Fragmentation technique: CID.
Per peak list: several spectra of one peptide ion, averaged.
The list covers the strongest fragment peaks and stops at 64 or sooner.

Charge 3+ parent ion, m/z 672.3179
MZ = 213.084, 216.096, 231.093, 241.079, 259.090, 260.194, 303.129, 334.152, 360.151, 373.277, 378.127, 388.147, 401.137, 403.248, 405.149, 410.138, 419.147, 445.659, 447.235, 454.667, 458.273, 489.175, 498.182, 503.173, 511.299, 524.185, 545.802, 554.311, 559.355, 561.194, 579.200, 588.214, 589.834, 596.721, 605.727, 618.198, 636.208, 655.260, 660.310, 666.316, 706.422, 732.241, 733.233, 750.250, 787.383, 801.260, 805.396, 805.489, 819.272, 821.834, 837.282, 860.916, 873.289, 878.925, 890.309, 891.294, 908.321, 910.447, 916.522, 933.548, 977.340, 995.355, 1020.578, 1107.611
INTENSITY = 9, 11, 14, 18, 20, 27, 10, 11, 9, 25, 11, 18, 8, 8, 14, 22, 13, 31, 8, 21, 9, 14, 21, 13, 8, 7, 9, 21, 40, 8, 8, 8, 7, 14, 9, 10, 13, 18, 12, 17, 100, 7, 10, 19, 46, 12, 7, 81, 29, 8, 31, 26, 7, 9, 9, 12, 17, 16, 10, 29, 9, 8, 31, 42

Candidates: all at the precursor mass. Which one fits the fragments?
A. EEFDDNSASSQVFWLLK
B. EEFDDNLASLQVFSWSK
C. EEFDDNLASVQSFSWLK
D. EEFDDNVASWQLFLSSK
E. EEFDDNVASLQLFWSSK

A, that is, EEFDDNSASSQVFWLLK. Looking at matched b and y ions, we get 18 for A, 5 for B, 6 for C, 5 for D and 5 for E.

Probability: 0.99
Ion assignments:
internal SQ: 216.10
a2: 231.09
b2-H2O: 241.08
b2: 259.09
y2: 260.19
internal SSQ: 303.13
internal FW: 334.15
internal NSAS: 360.15
y3: 373.28
internal FDD: 378.13
b3-H2O: 388.15
y6^2: 403.25
internal FWL: 447.24
b4-H2O: 503.17
y9^2: 554.31
y4: 559.36
b5-H2O: 618.20
b5: 636.21
y5: 706.42
b6-H2O: 732.24
b6: 750.25
y14^2: 805.40
y6: 805.49
b7-H2O: 819.27
b7: 837.28
y15^2: 878.93
b8-H2O: 890.31
b8-NH3: 891.29
b8: 908.32
y7-NH3: 916.52
y7: 933.55
b9-H2O: 977.34
b9: 995.36
y8: 1020.58
y9: 1107.61